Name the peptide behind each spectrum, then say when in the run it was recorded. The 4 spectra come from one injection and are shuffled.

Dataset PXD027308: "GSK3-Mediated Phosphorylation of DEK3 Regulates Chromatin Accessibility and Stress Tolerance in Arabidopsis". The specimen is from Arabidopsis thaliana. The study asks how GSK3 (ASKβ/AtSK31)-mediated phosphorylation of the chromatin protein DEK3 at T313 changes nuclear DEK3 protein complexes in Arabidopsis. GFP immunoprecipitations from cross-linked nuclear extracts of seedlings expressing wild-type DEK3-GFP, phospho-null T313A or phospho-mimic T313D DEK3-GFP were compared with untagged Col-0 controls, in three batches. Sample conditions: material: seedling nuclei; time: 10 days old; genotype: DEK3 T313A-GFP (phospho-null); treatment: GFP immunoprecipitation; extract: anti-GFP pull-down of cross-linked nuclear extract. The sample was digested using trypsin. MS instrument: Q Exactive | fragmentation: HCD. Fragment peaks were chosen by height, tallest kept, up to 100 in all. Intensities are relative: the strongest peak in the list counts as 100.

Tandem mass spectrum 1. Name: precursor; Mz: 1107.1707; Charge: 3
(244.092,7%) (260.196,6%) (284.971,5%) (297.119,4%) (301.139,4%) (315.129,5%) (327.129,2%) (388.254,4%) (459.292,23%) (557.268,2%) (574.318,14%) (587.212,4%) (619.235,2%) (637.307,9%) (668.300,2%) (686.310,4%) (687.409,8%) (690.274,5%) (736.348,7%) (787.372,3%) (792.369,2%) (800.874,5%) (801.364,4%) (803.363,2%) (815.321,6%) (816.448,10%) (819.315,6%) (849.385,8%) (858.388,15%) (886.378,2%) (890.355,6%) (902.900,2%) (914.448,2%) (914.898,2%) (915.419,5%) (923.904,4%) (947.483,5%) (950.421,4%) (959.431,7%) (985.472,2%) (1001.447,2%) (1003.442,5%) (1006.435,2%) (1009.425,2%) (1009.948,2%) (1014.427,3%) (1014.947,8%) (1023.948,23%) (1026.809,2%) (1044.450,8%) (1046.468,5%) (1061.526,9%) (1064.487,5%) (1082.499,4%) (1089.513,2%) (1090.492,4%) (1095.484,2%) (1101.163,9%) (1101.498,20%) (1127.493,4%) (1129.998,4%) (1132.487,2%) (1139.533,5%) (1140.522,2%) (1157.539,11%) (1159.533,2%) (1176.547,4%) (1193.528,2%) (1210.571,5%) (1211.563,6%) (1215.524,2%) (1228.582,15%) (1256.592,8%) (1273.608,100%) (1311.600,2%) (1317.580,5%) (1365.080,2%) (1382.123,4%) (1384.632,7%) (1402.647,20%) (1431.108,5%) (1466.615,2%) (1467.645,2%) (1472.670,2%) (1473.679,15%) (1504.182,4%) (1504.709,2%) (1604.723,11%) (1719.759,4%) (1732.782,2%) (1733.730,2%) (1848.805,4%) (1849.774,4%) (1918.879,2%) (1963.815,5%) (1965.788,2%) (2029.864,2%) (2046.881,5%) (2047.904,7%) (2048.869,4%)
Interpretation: ENAGGKETQELAKDEDMAEPDNMEIDAQIK 0.99
Ions assigned:
244.09,b2+
260.20,y2+
297.12,b3-H2O+
315.13,b3+
327.13,int. PDN
388.25,y3+
459.29,y4+
557.27,b6+
574.32,y5+
587.21,int. PDNME
637.31,y11++
668.30,b7-H2O+
686.31,b7+
687.41,y6+
736.35,b14++
787.37,b8+
792.37,b15-NH3++
800.87,b15++
816.45,y7+
849.39,b16-H2O++
858.39,b16++
914.90,b17-H2O++
915.42,b9+
923.90,b17++
947.48,y8+
950.42,b18-H2O++
959.43,b18++
1014.95,b19-H2O++
1023.95,b19++
1044.45,b10+
1046.47,y18++
1061.53,y9+
1101.16,parent-H2O+++
1101.50,parent-NH3+++
1130.00,b21++
1139.53,b11-H2O+
1140.52,b11-NH3+
1157.54,b11+
1159.53,y10-NH3+
1176.55,y10+
1210.57,b12-H2O+
1211.56,b12-NH3+
1228.58,b12+
1256.59,y11-NH3+
1273.61,y11+
1317.58,y23++
1365.08,b25-NH3++
1382.12,y24++
1384.63,y12-H2O+
1402.65,y12+
1431.11,b26++
1466.62,b27++
1473.68,y13+
1604.72,y14+
1719.76,y15+
1848.81,y16+
1963.82,y17+
2029.86,b19-NH3+
2046.88,b19+
tR = 105.8 min

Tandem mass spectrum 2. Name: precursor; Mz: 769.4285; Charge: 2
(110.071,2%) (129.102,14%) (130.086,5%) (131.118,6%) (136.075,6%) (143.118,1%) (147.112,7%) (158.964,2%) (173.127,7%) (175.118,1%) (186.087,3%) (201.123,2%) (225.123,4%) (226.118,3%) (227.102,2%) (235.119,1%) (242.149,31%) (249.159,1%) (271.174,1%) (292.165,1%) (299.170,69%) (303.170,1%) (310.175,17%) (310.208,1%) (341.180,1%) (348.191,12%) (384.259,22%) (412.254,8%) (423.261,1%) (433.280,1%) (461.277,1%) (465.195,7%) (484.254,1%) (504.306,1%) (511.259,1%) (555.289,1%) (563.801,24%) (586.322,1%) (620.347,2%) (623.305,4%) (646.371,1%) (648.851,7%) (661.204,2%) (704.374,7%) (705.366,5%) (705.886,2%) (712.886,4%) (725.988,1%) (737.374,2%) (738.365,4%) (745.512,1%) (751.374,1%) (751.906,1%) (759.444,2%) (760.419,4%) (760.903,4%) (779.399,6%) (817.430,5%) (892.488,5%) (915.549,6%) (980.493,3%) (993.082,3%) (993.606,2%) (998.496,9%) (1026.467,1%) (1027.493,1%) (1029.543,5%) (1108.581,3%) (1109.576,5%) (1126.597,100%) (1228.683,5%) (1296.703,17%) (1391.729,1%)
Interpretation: IQGIPHLRPSEYK 0.99
Ions assigned:
110.07,H immonium
129.10,y1-H2O+
130.09,y1-NH3+
136.08,Y immonium
147.11,y1+
186.09,int. QG
225.12,b2-NH3+
235.12,int. PH
242.15,b2+
271.17,a3+
292.17,y2-H2O+
299.17,b3+
310.18,y2+
384.26,a4+
412.25,b4+
504.31,int. PHLR
555.29,y9-NH3++
563.80,y9++
620.35,y10++
623.31,y5+
646.37,b6+
648.85,y11++
704.37,y12-NH3++
712.89,y12++
759.44,b7+
760.42,parent-H2O++
760.90,parent-NH3++
779.40,y6+
892.49,y7+
915.55,b8+
1029.54,y8+
1108.58,y9-H2O+
1109.58,y9-NH3+
1126.60,y9+
1228.68,b11+
1296.70,y11+
1391.73,b12+
tR = 67.4 min

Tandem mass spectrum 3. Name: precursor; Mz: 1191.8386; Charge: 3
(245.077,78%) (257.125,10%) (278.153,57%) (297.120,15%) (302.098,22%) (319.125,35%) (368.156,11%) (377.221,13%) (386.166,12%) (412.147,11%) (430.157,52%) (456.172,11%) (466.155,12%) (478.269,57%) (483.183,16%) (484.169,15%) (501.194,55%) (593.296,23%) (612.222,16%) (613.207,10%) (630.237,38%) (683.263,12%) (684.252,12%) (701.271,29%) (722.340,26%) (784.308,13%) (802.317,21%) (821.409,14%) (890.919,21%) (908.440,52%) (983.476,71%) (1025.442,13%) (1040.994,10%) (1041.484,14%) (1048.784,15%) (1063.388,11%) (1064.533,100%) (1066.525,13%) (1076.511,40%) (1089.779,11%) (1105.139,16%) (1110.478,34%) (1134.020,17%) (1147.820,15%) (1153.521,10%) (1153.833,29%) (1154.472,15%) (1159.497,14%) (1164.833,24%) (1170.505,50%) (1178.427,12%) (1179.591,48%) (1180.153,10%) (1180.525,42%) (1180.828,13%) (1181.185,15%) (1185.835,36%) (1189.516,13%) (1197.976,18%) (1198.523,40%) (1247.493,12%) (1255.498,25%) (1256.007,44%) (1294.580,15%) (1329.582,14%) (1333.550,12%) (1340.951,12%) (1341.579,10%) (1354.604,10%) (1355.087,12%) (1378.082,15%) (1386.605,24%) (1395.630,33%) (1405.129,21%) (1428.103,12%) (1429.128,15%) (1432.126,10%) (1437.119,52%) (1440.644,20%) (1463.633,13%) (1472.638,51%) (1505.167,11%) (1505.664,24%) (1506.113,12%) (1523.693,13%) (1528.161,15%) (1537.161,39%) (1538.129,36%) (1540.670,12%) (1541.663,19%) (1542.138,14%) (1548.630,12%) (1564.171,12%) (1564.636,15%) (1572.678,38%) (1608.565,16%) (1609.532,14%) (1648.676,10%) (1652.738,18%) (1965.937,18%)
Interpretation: DEGQAEATNM(+15.99)DEDADGKKEQTDDGVSVEDTVMK 0.99
Ions assigned:
245.08,b2+
257.13,int. GQA
278.15,y2+
302.10,b3+
377.22,y3+
386.17,int. EGQA
412.15,b4-H2O+
430.16,b4+
478.27,y4+
483.18,b5-H2O+
484.17,b5-NH3+
501.19,b5+
593.30,y5+
612.22,b6-H2O+
613.21,b6-NH3+
630.24,b6+
683.26,b7-H2O+
684.25,b7-NH3+
701.27,b7+
722.34,y6+
784.31,b8-H2O+
802.32,b8+
821.41,y7+
890.92,y16++
908.44,y8+
983.48,y18++
1040.99,y19++
1063.39,b10+
1064.53,y10+
1076.51,y20++
1110.48,y31+++
1134.02,y21++
1170.51,parent-CH4SO+++
1178.43,b11+
1185.84,parent-H2O+++
1197.98,b22++
1255.50,b23++
1256.01,b23++ isotope
1294.58,y12+
1329.58,y24++
1333.55,b25++
1354.60,y25-CH4SO++
1378.08,y25-NH3++
1386.61,y25++
1395.63,y13+
1405.13,y26-CH4SO++
1428.10,y26-H2O++
1437.12,y26++
1440.64,y27-CH4SO++
1463.63,y27-H2O++
1472.64,y27++
1505.17,y28-CH4SO++
1505.66,y14-H2O+
1523.69,y14+
1528.16,y28-H2O++
1537.16,y28++
1540.67,y29-CH4SO++
1548.63,b29++
1564.17,y29-NH3++
1572.68,y29++
1608.57,b15+
1648.68,b31++
1652.74,y15+
1965.94,y18+
tR = 83.0 min

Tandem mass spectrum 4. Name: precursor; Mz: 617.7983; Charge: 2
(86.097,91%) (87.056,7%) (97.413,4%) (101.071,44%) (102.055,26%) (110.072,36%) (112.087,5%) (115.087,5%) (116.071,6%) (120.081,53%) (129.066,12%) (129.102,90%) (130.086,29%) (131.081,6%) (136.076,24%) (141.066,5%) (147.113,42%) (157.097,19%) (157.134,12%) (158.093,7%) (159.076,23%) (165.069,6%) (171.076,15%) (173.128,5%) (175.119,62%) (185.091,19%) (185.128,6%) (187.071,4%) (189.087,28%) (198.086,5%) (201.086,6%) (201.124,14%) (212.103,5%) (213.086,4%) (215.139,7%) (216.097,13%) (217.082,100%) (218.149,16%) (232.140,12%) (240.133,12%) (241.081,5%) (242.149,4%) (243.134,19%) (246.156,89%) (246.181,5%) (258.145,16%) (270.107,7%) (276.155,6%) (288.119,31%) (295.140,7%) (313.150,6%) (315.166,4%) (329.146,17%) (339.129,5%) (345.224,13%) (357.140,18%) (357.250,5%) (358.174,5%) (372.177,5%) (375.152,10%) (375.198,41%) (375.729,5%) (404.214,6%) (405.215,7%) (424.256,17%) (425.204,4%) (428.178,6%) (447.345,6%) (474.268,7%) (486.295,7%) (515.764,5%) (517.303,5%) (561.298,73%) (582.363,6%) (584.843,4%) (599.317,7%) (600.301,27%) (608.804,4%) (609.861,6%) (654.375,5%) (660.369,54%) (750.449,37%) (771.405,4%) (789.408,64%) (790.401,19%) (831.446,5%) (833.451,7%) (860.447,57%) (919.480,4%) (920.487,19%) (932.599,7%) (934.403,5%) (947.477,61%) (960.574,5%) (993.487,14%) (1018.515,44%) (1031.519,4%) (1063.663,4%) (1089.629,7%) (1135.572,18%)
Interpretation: TDASAEVSELGR 0.99
Ions assigned:
86.10,L/I immonium
102.06,E immonium
112.09,R-NH3 immonium
131.08,int. AS-CO
141.07,int. AS-H2O
158.09,y1-NH3+
159.08,int. AS
175.12,y1+
187.07,int. DA
189.09,a2+
201.09,int. AE
215.14,int. EL-CO
217.08,b2+
232.14,y2+
243.13,int. EL
270.11,b3-H2O+
288.12,b3+
345.22,y3+
357.14,b4-H2O+
375.15,b4+
428.18,b5-H2O+
474.27,y4+
561.30,y5+
660.37,y6+
771.41,y7-H2O+
789.41,y7+
860.45,y8+
947.48,y9+
1018.52,y10+
tR = 75.3 min